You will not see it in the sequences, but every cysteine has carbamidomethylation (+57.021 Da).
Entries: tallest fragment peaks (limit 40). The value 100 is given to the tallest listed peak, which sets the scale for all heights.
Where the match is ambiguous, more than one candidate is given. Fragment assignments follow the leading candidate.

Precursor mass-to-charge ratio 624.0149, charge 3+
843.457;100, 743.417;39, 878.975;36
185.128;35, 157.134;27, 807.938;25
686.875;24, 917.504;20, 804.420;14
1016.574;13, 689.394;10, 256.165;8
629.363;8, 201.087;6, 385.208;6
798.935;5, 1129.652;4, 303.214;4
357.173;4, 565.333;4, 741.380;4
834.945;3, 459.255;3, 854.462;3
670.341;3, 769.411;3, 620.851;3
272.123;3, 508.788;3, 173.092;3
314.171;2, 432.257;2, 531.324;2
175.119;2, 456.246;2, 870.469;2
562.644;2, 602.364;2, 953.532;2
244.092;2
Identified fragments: y1 175.119, y2 303.214, y3 432.257, y4 531.324, y5 602.364, y6 689.394, y7 804.420, y8 917.504, y8 2+ 459.255, y9 1016.574, y9 2+ 508.788, y10 1129.652, y10 2+ 565.333, y11 2+ 629.363, y12 2+ 686.875, y13 2+ 743.417, y14 2+ 807.938, y15 2+ 843.457, y15 3+ 562.644, y16 2+ 878.975, b2 185.128, b3 256.165, b4 385.208, b7 741.380, b8 854.462, b9 953.532, y11-NH3 2+ 620.851, y14-H2O 2+ 798.935, y15-NH3 2+ 834.945, y16-NH3 2+ 870.469, a2 157.134, AE-CO internal 173.092, AE internal 201.087, DQ internal 244.092, AAE internal 272.123, AEL internal 314.171, DQLV internal 456.246
Peptide matches: {"LAAELDQLVIDSAVEKR": "99%"}
Molecular formula: C81H140N22O28
Monoisotopic mass: 1869.0207 Da
Error: +1.1 ppm
Backbone bonds with an ion: 16 of 16
Order taken from the database: none

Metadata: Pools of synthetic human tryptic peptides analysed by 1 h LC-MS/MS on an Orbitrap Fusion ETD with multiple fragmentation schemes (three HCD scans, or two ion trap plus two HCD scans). Sample conditions: run type: standard. Note that fragmentation was by HCD. Source: synthetic peptides.